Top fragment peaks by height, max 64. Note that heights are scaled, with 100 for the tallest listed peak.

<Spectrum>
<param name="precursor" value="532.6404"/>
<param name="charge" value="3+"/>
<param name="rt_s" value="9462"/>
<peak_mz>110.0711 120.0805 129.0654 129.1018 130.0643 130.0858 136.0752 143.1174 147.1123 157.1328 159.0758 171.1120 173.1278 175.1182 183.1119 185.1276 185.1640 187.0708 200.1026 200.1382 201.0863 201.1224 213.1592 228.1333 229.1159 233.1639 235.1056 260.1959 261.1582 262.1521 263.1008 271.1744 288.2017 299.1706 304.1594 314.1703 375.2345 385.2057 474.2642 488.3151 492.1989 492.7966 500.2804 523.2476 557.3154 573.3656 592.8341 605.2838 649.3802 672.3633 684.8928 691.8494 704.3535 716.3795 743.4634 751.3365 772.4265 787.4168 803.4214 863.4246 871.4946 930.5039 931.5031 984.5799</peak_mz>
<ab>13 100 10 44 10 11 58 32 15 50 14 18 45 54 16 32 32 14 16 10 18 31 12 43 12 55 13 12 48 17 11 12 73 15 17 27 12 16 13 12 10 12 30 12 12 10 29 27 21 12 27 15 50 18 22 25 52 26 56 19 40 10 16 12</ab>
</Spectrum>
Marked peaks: y2+ at 288.2017, y1+ at 175.1182, y6+ at 772.4265, b3+ at 228.1333, y7+ at 871.4946, y4+ at 500.2804, y10++ at 592.8341, int(LAE) at 314.1703, y12++ at 684.8928, y11++ at 649.3802, int(ALAE) at 385.2057, b4+ at 299.1706, y8+ at 984.5799, y2-NH3+ at 271.1744, y8++ at 492.7966, y9++ at 557.3154, b2+ at 129.0654, a3+ at 200.1382
Proposed sequence: AGVALAEIVSK(+57.02)PDLR (more likely than not, 75%)
Neutral mass: 1594.899 Da

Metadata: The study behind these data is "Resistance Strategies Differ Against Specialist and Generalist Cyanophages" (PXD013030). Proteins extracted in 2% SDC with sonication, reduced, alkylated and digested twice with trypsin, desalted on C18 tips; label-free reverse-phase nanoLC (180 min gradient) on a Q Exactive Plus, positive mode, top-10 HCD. Enzyme: trypsin. MS/MS fragmentation: HCD.